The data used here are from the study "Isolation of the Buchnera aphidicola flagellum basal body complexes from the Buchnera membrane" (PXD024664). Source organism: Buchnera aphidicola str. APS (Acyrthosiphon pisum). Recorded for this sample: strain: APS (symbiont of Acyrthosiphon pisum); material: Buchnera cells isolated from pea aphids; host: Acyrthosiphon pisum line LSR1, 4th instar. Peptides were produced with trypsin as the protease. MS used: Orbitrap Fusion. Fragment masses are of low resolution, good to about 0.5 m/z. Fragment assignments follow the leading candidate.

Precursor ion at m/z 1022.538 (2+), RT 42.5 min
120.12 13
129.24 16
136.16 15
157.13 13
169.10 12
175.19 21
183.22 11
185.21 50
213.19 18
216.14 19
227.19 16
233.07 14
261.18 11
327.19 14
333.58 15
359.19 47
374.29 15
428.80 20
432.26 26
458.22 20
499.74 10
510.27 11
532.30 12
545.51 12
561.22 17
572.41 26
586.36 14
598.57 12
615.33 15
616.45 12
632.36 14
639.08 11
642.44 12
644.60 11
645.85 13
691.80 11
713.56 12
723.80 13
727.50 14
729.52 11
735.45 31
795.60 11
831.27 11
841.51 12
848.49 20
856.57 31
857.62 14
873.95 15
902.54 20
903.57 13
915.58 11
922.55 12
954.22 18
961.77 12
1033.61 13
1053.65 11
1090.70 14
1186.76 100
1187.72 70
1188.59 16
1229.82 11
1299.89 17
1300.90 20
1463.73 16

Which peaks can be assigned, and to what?
175.19	y1 +R
359.19	y3 +PS
458.22	y4 +V
572.41	y5 +N
735.45	y6 +Y
848.49	y7 +L
545.51	y9++ +QI
1186.76	y10 +P
1299.89	y11 +L
185.21	b2 +AI
841.51	b8-NH3
157.13	y1-H2O or a2
136.16	Y immonium
1187.72	y10 M+1

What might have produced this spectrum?
1. AISENTELPQILYNVPSR (0.99)

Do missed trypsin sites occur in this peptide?
None were missed.

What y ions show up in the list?
y1, y3, y4, y5, y6, y7, y9, y10 and y11.

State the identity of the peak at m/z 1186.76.
Peak at m/z 1186.76, assigned y10: the last 10 residues (PQILYNVPSR), charge 1+.

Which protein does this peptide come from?
4-hydroxy-tetrahydrodipicolinate synthase (dapA, P57197), residues 121 to 138.